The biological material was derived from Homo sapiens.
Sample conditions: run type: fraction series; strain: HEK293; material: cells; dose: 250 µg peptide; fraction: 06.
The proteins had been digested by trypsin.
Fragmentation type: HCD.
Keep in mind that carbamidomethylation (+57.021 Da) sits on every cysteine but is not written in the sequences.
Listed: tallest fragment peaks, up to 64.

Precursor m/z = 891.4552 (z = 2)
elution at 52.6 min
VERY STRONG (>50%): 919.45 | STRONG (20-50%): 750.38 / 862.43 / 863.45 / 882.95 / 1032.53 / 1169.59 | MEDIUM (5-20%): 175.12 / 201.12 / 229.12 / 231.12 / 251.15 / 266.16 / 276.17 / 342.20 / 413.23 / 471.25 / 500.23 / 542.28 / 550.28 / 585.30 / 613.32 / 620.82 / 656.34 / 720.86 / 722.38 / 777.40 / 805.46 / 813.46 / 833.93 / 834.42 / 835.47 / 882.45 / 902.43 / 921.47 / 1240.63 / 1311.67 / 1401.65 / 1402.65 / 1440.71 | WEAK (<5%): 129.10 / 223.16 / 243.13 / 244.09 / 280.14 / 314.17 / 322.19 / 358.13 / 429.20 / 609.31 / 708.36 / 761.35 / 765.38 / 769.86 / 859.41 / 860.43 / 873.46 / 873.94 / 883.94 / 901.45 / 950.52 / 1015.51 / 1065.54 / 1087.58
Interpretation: DLIEAAHLGPGGTHHTR
Est. probability: 0.99
Formula: C76H120N26O24; Monoisotopic mass: 1780.8969 Da; Mass error: -0.6 ppm; Explained intensity: 71%; Bonds covered: 14 of 16; Protein: Zinc finger and BTB domain-containing protein 11 (ZBTB11, O95625); Protein's organism: Homo sapiens; Precursor neutral mass: 1780.896 Da; Order not fixed by the main ion series: D1-L2, G12-T13
What each peak is:
y1: 175.12
a2: 201.12
internal HL-CO: 223.16
b2: 229.12
internal IE: 243.13
internal HL: 251.15
y2: 276.17
internal AAH: 280.14
internal IEA: 314.17
internal AHL: 322.19
b3: 342.20
y3: 413.23
b4: 471.25
b5: 542.28
y4: 550.28
y11++: 585.30
b6: 613.32
y12++: 620.82
y13++: 656.34
y6: 708.36
y14++: 720.86
a7: 722.38
b7: 750.38
y7: 765.38
y15++: 777.40
y8: 862.43
precursor-H2O++: 882.45
precursor-NH3++: 882.95
y9-H2O: 901.45
y9-NH3: 902.43
y9: 919.45
y10-NH3: 1015.51
y10: 1032.53
y11: 1169.59
y12: 1240.63
y13: 1311.67
y14: 1440.71